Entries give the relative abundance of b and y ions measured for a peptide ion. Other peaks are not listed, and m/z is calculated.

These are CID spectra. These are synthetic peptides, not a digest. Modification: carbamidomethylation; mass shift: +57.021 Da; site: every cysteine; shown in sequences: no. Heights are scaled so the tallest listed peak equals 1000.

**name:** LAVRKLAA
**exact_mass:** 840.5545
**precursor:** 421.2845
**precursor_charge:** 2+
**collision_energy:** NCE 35
mass/charge  Relative  ion
161.092  220  y2
185.128  360  b2
274.176  40  y3
284.197  40  b3
329.224  370  y6++
341.242  480  b6++
364.742  560  y7++
376.761  1000  b7++
402.271  80  y4
440.298  80  b4
558.372  130  y5
568.393  690  b5
657.441  390  y6
681.477  490  b6
728.478  120  y7
752.514  20  b7

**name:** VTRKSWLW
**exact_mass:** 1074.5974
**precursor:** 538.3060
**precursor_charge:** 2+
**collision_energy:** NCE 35
mass/charge  Relative  ion
201.123  20  b2
205.097  170  y1
318.181  120  y2
357.224  180  b3
379.719  40  b6++
436.261  1000  b7++
438.248  20  y6++
485.319  110  b4
488.772  50  y7++
504.261  30  y3
572.352  80  b5
719.388  30  y5
758.431  190  b6
871.515  400  b7
875.489  20  y6

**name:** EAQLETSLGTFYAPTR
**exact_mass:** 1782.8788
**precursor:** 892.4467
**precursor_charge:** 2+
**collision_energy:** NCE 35
mass/charge  Relative  ion
329.146  40  b3
373.219  500  y3
442.230  20  b4
444.257  480  y4
571.272  80  b5
607.320  380  y5
672.320  60  b6
754.388  310  y6
759.352  70  b7
792.407  80  y14++
827.925  10  y15++
855.436  360  y7
872.436  270  b8
912.457  1000  y8
929.457  100  b9
1025.542  230  y9
1030.505  130  b10
1112.573  230  y10
1177.573  110  b11
1213.621  310  y11
1340.637  310  b12
1342.664  170  y12
1411.674  430  b13
1455.748  70  y13
1508.727  20  b14
1609.774  10  b15

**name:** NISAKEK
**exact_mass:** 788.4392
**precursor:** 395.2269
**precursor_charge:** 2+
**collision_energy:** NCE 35
mass/charge  Relative  ion
147.113  10  y1
228.134  200  b2
276.155  10  y2
315.166  10  b3
338.205  70  y6++
386.203  310  b4
404.250  10  y3
475.287  60  y4
562.320  1000  y5
643.341  30  b6
675.404  10  y6

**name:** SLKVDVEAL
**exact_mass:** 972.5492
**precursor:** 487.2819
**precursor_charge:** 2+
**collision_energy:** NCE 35
mass/charge  Relative  ion
201.123  80  b2
203.139  240  y2
329.218  80  b3
332.182  100  y3
386.216  70  b7++
421.735  1000  b8++
428.287  40  b4
431.250  70  y4
443.766  40  y8++
543.314  60  b5
546.277  20  y5
642.382  240  b6
645.345  80  y6
771.425  560  b7
773.440  210  y7
842.462  800  b8

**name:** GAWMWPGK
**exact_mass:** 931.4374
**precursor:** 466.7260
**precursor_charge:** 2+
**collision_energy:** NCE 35
mass/charge  Relative  ion
204.134  20  y2
301.187  250  y3
315.145  120  b3
402.697  1000  y6++
446.186  140  b4
487.266  300  y4
618.307  270  y5
632.265  200  b5
729.318  30  b6
804.386  140  y6

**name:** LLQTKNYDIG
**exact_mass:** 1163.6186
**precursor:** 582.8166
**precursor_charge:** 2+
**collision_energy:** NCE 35
mass/charge  Relative  ion
189.123  70  y2
227.175  120  b2
304.150  20  y3
355.234  110  b3
456.282  100  b4
467.214  40  y4
469.733  490  y8++
488.759  670  b8++
526.275  140  y9++
545.301  1000  b9++
698.420  40  b6
709.352  120  y6
810.399  280  y7
861.483  110  b7
938.458  310  y8
976.510  770  b8
1051.542  10  y9

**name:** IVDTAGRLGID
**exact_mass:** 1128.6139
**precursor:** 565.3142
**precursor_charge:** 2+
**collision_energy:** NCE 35
mass/charge  Relative  ion
213.160  163  b2
247.129  93  y2
304.150  47  y3
328.187  163  b3
351.201  47  y7++
357.201  70  b7++
401.725  116  y8++
413.743  47  b8++
417.234  186  y4
429.234  209  b4
442.253  395  b9++
459.238  93  y9++
498.795  977  b10++
500.271  721  b5
508.772  1000  y10++
557.293  884  b6
573.336  47  y5
630.357  628  y6
701.394  372  y7
713.394  302  b7
802.442  233  y8
826.478  163  b8
883.500  419  b9
917.469  837  y9
996.584  23  b10
1016.537  70  y10

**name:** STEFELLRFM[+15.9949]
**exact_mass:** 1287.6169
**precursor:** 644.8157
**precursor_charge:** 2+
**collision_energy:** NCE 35
mass/charge  Relative  ion
313.122  600  y2
318.130  20  b3
465.198  60  b4
469.223  1000  y3
488.759  10  b8++
550.776  120  y8++
562.293  10  b9++
582.307  420  y4
594.241  110  b5
601.300  20  y9++
695.391  230  y5
707.325  210  b6
820.409  390  b7
824.433  180  y6
971.502  170  y7
976.510  980  b8
1100.544  40  y8
1123.578  190  b9